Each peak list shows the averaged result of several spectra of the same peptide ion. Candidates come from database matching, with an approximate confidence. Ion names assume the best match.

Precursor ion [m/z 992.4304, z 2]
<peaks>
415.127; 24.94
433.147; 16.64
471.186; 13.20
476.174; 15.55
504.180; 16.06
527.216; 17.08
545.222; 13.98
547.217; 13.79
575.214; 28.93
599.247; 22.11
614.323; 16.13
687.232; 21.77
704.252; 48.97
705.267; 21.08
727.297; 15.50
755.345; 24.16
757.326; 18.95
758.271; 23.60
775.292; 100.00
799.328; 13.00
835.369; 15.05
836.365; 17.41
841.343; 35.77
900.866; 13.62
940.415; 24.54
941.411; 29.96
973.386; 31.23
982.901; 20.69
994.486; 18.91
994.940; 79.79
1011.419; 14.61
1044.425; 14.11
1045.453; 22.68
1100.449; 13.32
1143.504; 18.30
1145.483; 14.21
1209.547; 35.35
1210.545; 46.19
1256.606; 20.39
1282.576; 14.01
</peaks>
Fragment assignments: b4-18 = 415.127, b4 = 433.147, y4 = 471.186, b5 = 504.180, a6 = 547.217, b6 = 575.214, y5 = 599.247, b7-17 = 687.232, b7 = 704.252, b7 M+1 = 705.267, y6 = 727.297, b8-17 = 758.271, b8 = 775.292, y7 = 841.343, y8 = 940.415, b10 = 973.386, y9 = 1011.419, b11 = 1044.425, b12 = 1143.504, y11 = 1209.547, y11 M+1 = 1210.545
Possible peptides: {"NC(cam)SAAAEAPTAVNQQSSMF": "99%"}
Modified residues: carbamidomethylation on C2 | Molecular formula: C80H126N24O31S2 | Matched intensity: 60% | Cleavages seen: 11 of 18 | Residues the ladder does not order: N1-A4, P9-T10, S16-F19

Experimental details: The sample was prepared from Zea mays. MS/MS fragmentation: CID.